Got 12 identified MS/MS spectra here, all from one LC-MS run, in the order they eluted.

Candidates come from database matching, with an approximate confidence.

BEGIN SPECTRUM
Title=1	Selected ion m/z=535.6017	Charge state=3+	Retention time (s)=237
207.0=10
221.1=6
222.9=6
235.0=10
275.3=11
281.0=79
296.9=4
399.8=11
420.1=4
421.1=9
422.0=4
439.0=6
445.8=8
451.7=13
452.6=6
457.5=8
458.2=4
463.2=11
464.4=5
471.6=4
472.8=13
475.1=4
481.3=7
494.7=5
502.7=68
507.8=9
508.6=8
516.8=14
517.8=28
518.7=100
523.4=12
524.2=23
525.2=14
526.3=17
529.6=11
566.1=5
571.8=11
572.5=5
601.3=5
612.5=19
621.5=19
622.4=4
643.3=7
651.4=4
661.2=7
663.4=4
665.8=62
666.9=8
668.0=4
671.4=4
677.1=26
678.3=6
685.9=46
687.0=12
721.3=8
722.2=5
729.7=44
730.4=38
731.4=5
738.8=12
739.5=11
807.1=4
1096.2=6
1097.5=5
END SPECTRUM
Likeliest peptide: YAEVKSEHGEAEKK (very strong, 99%)
Peak assignments: 275.3 -> y2+ | 399.8 -> y7++ | 507.8 -> y9++ | 571.8 -> y10++ | 621.5 -> y11++ | 685.9 -> y12++ | 235.0 -> b2+ | 463.2 -> b4+ | 472.8 -> b8++ | 601.3 -> b11++ | 665.8 -> b12++ | 729.7 -> b13++ | 643.3 -> y6-H2O+ | 612.5 -> y11-H2O++ | 207.0 -> a2+ | 529.6 -> p-H2O+++

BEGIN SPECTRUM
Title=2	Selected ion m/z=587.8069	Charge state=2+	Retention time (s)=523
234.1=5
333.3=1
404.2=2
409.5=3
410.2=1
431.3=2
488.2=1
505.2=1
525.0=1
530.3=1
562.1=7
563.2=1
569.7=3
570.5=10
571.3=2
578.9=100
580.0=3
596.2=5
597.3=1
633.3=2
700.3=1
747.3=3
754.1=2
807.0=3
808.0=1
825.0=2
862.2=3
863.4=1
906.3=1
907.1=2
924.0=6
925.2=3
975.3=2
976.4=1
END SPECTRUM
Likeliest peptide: QALDNAGTAVSK (very strong, 99%)
Peak assignments: 234.1 -> y2+ | 562.1 -> y6+ | 747.3 -> y8+ | 862.2 -> y9+ | 975.3 -> y10+ | 596.2 -> b6-NH3+ | 578.9 -> p-H2O++ | 563.2 -> y6+ isotope | 597.3 -> b6-NH3+ isotope | 863.4 -> y9+ isotope | 976.4 -> y10+ isotope

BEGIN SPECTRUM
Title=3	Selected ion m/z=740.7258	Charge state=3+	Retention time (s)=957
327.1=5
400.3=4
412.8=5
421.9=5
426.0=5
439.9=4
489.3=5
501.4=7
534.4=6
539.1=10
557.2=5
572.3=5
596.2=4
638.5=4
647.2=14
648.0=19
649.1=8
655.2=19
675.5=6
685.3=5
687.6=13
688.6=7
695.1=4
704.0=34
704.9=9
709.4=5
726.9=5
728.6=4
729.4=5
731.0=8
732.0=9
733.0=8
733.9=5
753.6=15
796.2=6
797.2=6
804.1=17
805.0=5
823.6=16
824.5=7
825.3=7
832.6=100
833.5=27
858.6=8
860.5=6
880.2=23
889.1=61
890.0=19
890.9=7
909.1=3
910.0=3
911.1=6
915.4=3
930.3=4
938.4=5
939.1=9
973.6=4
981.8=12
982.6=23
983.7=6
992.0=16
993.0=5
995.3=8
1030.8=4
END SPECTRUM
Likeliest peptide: TGVSVLGTVLPEKDDHATPGAR (very strong, 99%)
Peak assignments: 400.3 -> y4+ | 501.4 -> y5+ | 572.3 -> y6+ | 709.4 -> y7+ | 647.2 -> y12++ | 704.0 -> y13++ | 753.6 -> y14++ | 804.1 -> y15++ | 832.6 -> y16++ | 889.1 -> y17++ | 655.2 -> y19+++ | 860.5 -> b17++ | 911.1 -> b18++ | 823.6 -> y16-H2O++ | 880.2 -> y17-H2O++

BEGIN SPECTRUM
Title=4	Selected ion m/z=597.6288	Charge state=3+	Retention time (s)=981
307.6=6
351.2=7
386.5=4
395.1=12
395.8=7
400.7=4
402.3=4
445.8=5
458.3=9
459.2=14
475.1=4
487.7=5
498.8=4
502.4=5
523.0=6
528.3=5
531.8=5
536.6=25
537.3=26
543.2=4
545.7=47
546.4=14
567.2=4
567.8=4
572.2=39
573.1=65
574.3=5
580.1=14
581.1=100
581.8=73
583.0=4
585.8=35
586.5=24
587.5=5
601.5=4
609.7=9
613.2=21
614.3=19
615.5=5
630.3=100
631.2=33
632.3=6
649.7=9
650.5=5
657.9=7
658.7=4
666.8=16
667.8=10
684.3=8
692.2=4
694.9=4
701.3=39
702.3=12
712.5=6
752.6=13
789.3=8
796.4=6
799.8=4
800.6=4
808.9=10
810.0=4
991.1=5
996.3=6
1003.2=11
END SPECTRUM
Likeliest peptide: WYHANFATVAGNGNLR (very strong, 99%)
Peak assignments: 402.3 -> y3+ | 459.2 -> y4+ | 573.1 -> y5+ | 630.3 -> y6+ | 701.3 -> y7+ | 400.7 -> y8++ | 545.7 -> b9++ | 581.1 -> b10++ | 609.7 -> b11++ | 666.8 -> b12++ | 752.6 -> b14++ | 808.9 -> b15++ | 613.2 -> y6-NH3+ | 684.3 -> y7-NH3+ | 536.6 -> b9-H2O++ | 572.2 -> b10-H2O++ | 631.2 -> y6+ isotope | 702.3 -> y7+ isotope

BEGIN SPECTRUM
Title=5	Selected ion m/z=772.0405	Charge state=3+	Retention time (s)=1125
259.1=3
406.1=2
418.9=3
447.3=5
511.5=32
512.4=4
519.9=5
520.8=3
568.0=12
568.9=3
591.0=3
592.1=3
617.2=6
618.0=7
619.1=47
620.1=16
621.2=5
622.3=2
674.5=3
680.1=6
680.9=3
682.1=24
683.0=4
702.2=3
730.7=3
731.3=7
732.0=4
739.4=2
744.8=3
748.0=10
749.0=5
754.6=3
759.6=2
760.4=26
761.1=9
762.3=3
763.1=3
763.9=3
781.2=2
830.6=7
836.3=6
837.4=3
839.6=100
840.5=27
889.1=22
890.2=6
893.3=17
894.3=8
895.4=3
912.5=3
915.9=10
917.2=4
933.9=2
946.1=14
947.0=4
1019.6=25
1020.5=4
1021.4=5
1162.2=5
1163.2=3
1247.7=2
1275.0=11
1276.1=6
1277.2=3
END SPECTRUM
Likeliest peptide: EM[Oxidation]FNVESVEVIKGPSGAYEGR (very strong, 99%)
Peak assignments: 739.4 -> y7+ | 893.3 -> y9+ | 1021.4 -> y10+ | 511.5 -> y10++ | 568.0 -> y11++ | 617.2 -> y12++ | 682.1 -> y13++ | 839.6 -> y16++ | 889.1 -> y17++ | 946.1 -> y18++ | 1019.6 -> y19++ | 259.1 -> b2-H2O+ | 619.1 -> b5-H2O+ | 620.1 -> b5-H2O+ isotope | 894.3 -> y9+ isotope

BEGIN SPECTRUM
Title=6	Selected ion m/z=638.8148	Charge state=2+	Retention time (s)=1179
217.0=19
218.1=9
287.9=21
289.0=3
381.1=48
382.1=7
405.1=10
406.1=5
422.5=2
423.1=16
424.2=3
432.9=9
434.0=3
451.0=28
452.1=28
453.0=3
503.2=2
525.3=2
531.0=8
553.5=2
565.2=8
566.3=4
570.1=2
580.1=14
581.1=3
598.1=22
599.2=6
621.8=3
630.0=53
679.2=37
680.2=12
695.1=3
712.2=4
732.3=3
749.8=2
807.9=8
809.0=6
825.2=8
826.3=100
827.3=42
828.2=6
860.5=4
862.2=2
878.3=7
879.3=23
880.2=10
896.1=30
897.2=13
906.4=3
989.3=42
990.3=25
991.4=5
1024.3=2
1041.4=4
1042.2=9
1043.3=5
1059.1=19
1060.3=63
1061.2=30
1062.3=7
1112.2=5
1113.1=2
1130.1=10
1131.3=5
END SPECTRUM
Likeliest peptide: TDAYFNLAYAK (very strong, 99%)
Peak assignments: 381.1 -> y3+ | 565.2 -> y5+ | 679.2 -> y6+ | 826.3 -> y7+ | 989.3 -> y8+ | 1060.3 -> y9+ | 531.0 -> y9++ | 217.0 -> b2+ | 287.9 -> b3+ | 451.0 -> b4+ | 598.1 -> b5+ | 712.2 -> b6+ | 825.2 -> b7+ | 896.1 -> b8+ | 1059.1 -> b9+ | 1130.1 -> b10+ | 432.9 -> b4-H2O+ | 580.1 -> b5-H2O+ | 695.1 -> b6-NH3+ | 878.3 -> b8-H2O+ | 879.3 -> b8-NH3+ | 1041.4 -> b9-H2O+ | 1042.2 -> b9-NH3+ | 1112.2 -> b10-H2O+ | 423.1 -> a4+ | 570.1 -> a5+ | 630.0 -> p-H2O++ | 382.1 -> y3+ isotope | 434.0 -> b4-H2O+ isotope | 566.3 -> y5+ isotope | 581.1 -> b5-H2O+ isotope | 599.2 -> b5+ isotope | 680.2 -> y6+ isotope | 827.3 -> y7+ isotope | 880.2 -> b8-NH3+ isotope | 897.2 -> b8+ isotope | 990.3 -> y8+ isotope | 1061.2 -> y9+ isotope | 1113.1 -> b10-H2O+ isotope

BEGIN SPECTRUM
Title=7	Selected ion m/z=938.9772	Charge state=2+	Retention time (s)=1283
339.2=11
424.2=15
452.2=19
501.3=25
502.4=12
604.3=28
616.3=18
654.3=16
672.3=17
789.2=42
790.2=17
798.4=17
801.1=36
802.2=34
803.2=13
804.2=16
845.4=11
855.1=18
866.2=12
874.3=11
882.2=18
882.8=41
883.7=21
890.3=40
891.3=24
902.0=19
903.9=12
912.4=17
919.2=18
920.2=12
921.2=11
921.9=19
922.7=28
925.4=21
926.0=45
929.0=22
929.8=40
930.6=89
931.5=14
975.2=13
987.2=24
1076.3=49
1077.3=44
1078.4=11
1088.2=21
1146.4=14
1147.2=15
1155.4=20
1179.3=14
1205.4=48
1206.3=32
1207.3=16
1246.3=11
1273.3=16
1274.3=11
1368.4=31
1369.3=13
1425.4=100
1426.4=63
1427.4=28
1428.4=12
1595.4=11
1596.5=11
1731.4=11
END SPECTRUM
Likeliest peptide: LPAGIGYEWTGQSLQEK (very strong, 99%)
Peak assignments: 789.2 -> y7+ | 890.3 -> y8+ | 1076.3 -> y9+ | 1205.4 -> y10+ | 1368.4 -> y11+ | 1425.4 -> y12+ | 1595.4 -> y14+ | 798.4 -> y14++ | 882.8 -> y16++ | 801.1 -> b8+ | 987.2 -> b9+ | 1088.2 -> b10+ | 1273.3 -> b12+ | 929.8 -> p-H2O++ | 930.6 -> p-NH3++ | 790.2 -> y7+ isotope | 891.3 -> y8+ isotope | 1206.3 -> y10+ isotope | 1274.3 -> b12+ isotope | 1369.3 -> y11+ isotope | 1426.4 -> y12+ isotope | 1596.5 -> y14+ isotope

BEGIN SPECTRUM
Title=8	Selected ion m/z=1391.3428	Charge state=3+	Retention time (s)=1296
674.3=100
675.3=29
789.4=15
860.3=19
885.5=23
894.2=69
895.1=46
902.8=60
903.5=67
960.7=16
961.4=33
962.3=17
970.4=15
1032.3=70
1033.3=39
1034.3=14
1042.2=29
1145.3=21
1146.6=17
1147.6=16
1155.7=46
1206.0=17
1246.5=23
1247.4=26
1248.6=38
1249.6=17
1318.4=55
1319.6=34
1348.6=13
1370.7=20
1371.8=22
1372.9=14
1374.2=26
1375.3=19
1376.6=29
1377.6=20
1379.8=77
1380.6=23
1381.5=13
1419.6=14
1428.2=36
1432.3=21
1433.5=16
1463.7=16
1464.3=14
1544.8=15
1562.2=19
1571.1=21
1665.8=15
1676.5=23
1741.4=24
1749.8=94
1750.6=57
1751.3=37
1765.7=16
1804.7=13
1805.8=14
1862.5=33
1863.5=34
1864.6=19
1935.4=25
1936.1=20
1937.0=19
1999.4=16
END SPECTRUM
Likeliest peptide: LGREWSLGANYAGGPFSVGAVYDQSNQTTIATADNKEQR (very strong, 99%)
Peak assignments: 674.3 -> y5+ | 789.4 -> y6+ | 860.3 -> y7+ | 961.4 -> y8+ | 1032.3 -> y9+ | 1145.3 -> y10+ | 1246.5 -> y11+ | 1804.7 -> y16+ | 902.8 -> y16++ | 1042.2 -> y18++ | 1155.7 -> y21++ | 1370.7 -> y25++ | 1428.2 -> y27++ | 1544.8 -> y29++ | 1665.8 -> y32++ | 1765.7 -> y34++ | 970.4 -> b9+ | 1247.4 -> b11+ | 1318.4 -> b12+ | 1463.7 -> b28++ | 1571.1 -> b30++ | 1749.8 -> b34++ | 1935.4 -> b37++ | 1999.4 -> b38++ | 1146.6 -> y21-H2O++ | 960.7 -> b19++ or y17++ | 1248.6 -> y23++ or b24++ | 1676.5 -> y15+ or b16+ | 675.3 -> y5+ isotope | 962.3 -> y8+ isotope | 1033.3 -> y9+ isotope | 1319.6 -> b12+ isotope | 1805.8 -> y16+ isotope

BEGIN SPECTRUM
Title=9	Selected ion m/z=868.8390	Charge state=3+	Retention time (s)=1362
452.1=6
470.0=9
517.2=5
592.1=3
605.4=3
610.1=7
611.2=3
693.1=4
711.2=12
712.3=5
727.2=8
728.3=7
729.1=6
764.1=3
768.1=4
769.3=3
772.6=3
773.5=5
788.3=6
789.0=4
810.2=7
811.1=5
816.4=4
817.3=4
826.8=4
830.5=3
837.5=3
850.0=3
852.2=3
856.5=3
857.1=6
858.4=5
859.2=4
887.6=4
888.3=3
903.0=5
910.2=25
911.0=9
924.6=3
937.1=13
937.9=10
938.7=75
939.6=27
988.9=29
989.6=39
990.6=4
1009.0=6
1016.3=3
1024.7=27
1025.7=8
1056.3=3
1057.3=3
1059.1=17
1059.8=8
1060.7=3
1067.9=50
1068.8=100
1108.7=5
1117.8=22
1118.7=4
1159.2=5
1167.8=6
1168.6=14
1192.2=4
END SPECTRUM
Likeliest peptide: VGITVSATGPAASLGIPEKNTVALLPK (strong, 90%)
Peak assignments: 910.2 -> y18++ | 938.7 -> y19++ | 988.9 -> y20++ | 1024.7 -> y21++ | 1117.8 -> y23++ | 1168.6 -> y24++ | 711.2 -> b8-H2O+ | 470.0 -> b5+ or y4+ | 1059.1 -> b23-H2O++ or y22-H2O++ | 1067.9 -> y22++ or b23++ | 712.3 -> b8-H2O+ isotope

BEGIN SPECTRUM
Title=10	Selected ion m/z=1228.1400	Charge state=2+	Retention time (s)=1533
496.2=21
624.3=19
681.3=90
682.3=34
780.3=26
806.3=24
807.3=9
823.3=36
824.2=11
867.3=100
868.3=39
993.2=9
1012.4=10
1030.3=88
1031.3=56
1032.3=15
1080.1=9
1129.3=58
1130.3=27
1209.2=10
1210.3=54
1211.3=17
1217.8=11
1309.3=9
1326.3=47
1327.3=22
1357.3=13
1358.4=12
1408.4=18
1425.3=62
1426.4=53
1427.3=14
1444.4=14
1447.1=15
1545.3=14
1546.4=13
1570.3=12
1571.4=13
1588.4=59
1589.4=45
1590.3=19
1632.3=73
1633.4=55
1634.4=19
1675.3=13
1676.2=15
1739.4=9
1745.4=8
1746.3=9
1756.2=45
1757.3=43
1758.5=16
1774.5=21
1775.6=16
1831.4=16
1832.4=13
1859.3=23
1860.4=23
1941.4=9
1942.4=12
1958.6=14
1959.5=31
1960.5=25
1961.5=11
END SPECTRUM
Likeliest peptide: VALNVVNISTSEVVYSVGGAGEYK (very strong, 99%)
Peak assignments: 496.2 -> y4+ | 624.3 -> y6+ | 681.3 -> y7+ | 780.3 -> y8+ | 867.3 -> y9+ | 1030.3 -> y10+ | 1129.3 -> y11+ | 1357.3 -> y13+ | 1444.4 -> y14+ | 1545.3 -> y15+ | 1632.3 -> y16+ | 1958.6 -> y19+ | 823.3 -> b8+ | 1326.3 -> b13+ | 1012.4 -> y10-H2O+ | 806.3 -> b8-NH3+ | 993.2 -> b10-H2O+ | 682.3 -> y7+ isotope | 807.3 -> b8-NH3+ isotope | 824.2 -> b8+ isotope | 868.3 -> y9+ isotope | 1031.3 -> y10+ isotope | 1130.3 -> y11+ isotope | 1327.3 -> b13+ isotope | 1358.4 -> y13+ isotope | 1546.4 -> y15+ isotope | 1633.4 -> y16+ isotope

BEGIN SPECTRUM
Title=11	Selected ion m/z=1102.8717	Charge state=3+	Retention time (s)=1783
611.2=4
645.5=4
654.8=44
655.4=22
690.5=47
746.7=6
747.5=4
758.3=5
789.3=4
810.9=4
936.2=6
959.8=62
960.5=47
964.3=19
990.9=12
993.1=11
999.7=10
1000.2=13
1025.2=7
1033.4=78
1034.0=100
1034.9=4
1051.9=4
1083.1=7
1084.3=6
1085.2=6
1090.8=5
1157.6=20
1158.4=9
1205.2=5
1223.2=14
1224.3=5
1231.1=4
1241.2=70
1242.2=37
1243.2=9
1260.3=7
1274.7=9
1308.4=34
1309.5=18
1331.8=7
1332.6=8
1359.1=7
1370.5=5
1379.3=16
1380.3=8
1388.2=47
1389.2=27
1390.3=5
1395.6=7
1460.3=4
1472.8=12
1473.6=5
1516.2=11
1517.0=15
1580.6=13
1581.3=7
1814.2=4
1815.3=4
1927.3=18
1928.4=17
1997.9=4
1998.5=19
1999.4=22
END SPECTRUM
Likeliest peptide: SFQPLADSFTFFPNSGALAPQSTTNYEIGAK (strong, 90%)
Peak assignments: 1083.1 -> y10+ | 1308.4 -> y12+ | 654.8 -> y12++ | 1379.3 -> y13+ | 690.5 -> y13++ | 746.7 -> y14++ | 810.9 -> y16++ | 959.8 -> y19++ | 1033.4 -> y20++ | 1157.6 -> y22++ | 1231.1 -> y23++ | 1274.7 -> y24++ | 1332.6 -> y25++ | 1472.8 -> y28++ | 993.1 -> b9+ | 1241.2 -> b11+ | 1388.2 -> b12+ | 964.3 -> b18++ | 1998.5 -> b19+ | 1000.2 -> b19++ | 1395.6 -> b26++ | 1517.0 -> b28++ | 1580.6 -> b30++ | 1223.2 -> b11-H2O+ | 1581.3 -> b14-H2O+ | 990.9 -> b19-H2O++ | 1242.2 -> b11+ isotope | 1309.5 -> y12+ isotope | 1380.3 -> y13+ isotope | 1389.2 -> b12+ isotope | 1999.4 -> b19+ isotope

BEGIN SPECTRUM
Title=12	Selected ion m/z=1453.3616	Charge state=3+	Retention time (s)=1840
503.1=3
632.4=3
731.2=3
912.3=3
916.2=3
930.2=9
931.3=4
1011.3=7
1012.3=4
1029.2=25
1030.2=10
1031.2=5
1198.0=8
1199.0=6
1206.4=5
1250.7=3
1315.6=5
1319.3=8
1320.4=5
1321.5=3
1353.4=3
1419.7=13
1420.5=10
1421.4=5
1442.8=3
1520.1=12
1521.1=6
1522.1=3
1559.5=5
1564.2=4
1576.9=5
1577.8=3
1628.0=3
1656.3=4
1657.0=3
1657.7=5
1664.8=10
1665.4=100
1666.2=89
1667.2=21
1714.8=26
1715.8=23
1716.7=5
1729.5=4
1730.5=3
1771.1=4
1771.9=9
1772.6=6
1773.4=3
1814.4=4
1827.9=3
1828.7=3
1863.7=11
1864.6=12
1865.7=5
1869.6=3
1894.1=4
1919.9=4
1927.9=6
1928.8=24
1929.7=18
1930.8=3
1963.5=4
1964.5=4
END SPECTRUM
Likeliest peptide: GIEASDMLLVPDANTAHIDPFYEEPTLVLTC[Carbamidomethyl]DVVEPSDGK (strong, 90%)
Peak assignments: 503.1 -> y5+ | 731.2 -> y7+ | 1206.4 -> y11+ | 1319.3 -> y12+ | 1729.5 -> y16+ | 1198.0 -> y21++ | 1665.4 -> y30++ | 1714.8 -> y31++ | 1771.1 -> y32++ | 1827.9 -> y33++ | 930.2 -> b9+ | 1029.2 -> b10+ | 1963.5 -> b19+ | 1250.7 -> b23++ | 1520.1 -> b28++ | 1576.9 -> b29++ | 1814.4 -> b33++ | 1863.7 -> b34++ | 1928.8 -> b35++ | 912.3 -> b9-H2O+ | 1011.3 -> b10-H2O+ | 931.3 -> b9+ isotope | 1012.3 -> b10-H2O+ isotope | 1030.2 -> b10+ isotope | 1320.4 -> y12+ isotope | 1730.5 -> y16+ isotope | 1964.5 -> b19+ isotope

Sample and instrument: Cell pellets lysed in LDS buffer with bead-beating, short SDS-PAGE migration, in-gel trypsin digestion, nanoLC C18 gradient, LTQ-Orbitrap XL MS/MS. Enzyme: trypsin. Fragment tolerance: 0.5 m/z.